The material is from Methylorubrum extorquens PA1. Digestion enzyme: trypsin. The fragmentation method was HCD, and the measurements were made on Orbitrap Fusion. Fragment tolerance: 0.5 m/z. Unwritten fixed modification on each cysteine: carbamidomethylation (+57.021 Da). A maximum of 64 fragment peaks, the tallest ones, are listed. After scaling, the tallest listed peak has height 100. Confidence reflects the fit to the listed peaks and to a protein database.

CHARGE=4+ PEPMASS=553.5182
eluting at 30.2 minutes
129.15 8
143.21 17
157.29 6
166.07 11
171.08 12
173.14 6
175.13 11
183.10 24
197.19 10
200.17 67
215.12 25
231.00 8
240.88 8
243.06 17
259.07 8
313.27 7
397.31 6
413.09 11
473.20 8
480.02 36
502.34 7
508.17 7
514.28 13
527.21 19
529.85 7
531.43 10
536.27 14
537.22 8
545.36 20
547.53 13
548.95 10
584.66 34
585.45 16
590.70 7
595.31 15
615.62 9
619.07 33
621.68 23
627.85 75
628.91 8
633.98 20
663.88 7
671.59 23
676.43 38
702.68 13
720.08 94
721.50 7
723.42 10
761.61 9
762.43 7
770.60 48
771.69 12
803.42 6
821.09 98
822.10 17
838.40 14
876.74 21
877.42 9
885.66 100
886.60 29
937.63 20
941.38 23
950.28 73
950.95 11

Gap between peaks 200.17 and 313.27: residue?
The match is leucine or isoleucine (L/I): gap 113.10, residue mass 113.08.

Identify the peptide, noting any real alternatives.
AQIEETTSDYDREKLQER
Posterior probability: 0.99

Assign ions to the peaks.
y1 175.13; b2-NH3 183.10; b2 200.17; b3 313.27; y9+++ 413.09; y7++ 480.02; y4-H2O 527.21; y4 545.36; y14+++ 590.70; y9++ 619.07; y16+++ 671.59; y10++ 676.43; y11++ 720.08; y12++ 770.60; y13++ 821.09; y14++ 885.66; y15++ 950.28

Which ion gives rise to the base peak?
m/z 885.66 is identified as y14++, representing the last 14 residues (ETTSDYDREKLQER), charge 2+.

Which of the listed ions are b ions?
b2 and b3.